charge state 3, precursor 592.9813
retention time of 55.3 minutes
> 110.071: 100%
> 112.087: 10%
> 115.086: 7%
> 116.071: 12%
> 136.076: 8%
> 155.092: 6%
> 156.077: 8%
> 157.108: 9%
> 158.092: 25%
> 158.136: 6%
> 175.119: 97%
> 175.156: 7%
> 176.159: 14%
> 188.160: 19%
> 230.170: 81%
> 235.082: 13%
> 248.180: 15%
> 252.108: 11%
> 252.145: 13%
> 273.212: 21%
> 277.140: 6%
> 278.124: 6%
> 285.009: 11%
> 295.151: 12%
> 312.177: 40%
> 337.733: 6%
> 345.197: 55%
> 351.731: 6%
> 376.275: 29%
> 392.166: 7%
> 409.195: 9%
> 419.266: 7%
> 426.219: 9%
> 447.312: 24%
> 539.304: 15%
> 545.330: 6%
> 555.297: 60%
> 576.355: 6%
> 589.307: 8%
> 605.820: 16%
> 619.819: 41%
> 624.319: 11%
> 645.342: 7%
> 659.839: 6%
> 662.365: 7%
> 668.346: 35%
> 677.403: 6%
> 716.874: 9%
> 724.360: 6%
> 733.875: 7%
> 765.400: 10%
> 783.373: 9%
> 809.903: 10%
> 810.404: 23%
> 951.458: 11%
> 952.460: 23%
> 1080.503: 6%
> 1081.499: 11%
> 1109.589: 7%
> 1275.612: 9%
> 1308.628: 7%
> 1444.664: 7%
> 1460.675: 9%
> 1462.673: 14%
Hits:
1. (+229.16)-N(+0.98)K(+229.16)YEDEINHR: near certain
Mods: a TMT 6/10/11-plex tag on the N-terminus, deamidation on N1 and a TMT 6/10/11-plex tag on K2
Formula: C71[13C]8H123N19[15N]2O25
Calculated monoisotopic mass: 1775.9208 Da
Matched intensity: 59%
Backbone bonds with an ion: 8 of 9
Source protein: Keratin, type II cytoskeletal 7 (KRT7, P08729)
Organism: Homo sapiens
Observed mass: 1775.922 Da
Stretches of unproven order: Y3-E4
Marked peaks:
ion	m/z
H immonium	110.071
R-NH3 immonium	112.087
Y immonium	136.076
y1-H2O	157.108
y1-NH3	158.092
y1	175.119
tag ion	230.170
internal NH	252.108
y2-NH3	295.151
y2	312.177
b1	345.197
b2++	351.731
y3-NH3	409.195
y3	426.219
y4	539.304
b5++	555.297
b6++	619.819
y5	668.346
y9++	716.874
internal K(+229.16)YED	765.400
y6	783.373
b5	1109.589

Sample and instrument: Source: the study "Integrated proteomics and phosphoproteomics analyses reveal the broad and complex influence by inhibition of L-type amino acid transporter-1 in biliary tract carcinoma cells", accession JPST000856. Species sampled: Homo sapiens. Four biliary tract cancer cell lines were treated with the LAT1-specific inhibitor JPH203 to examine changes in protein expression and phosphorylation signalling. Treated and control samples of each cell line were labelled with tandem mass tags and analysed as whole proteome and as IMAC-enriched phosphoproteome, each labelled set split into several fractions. Experimental condition: strain: KKU-213; material: biliary tract cancer cells; extract: whole proteome. Digest: trypsin. The instrument was Q Exactive.